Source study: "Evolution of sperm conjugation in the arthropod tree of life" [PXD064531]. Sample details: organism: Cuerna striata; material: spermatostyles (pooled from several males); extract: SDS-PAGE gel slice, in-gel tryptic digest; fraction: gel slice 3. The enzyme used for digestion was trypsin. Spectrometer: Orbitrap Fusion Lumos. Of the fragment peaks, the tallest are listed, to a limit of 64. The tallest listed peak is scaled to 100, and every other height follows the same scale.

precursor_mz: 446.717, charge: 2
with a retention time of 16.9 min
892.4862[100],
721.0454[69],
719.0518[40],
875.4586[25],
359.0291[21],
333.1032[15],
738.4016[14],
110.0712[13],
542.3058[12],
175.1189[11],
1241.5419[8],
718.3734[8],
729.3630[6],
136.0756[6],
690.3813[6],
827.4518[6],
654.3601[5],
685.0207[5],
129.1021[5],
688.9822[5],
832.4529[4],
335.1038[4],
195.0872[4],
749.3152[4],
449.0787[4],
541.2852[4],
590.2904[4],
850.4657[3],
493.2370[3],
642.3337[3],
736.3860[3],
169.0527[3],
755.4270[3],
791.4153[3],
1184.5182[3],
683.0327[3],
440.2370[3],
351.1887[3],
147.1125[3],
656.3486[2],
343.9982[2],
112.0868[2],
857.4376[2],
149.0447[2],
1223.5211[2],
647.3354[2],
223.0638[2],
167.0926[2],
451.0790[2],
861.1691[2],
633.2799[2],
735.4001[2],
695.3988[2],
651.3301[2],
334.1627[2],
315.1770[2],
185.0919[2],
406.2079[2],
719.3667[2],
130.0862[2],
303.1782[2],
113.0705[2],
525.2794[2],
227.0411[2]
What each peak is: {"y1": 175.12, "y3": 303.18, "y4": 440.24, "y5": 541.29, "y6": 642.33, "y7": 729.36, "Imm-H": 110.07, "Imm-R-17": 112.09, "Imm-Y": 136.08}
Top hit: YSTTHGAR
Certainty: 90%
Also possible: n/a
Molecular formula: C37H57N13O13; Monoisotopic mass: 891.4199 Da; Bond coverage: 6 of 7; Protein: Amine oxidase domain-containing protein (g.28406, A0A1B6GBZ3); Position in protein: 519-526; Peptide ends: one end was not made by the enzyme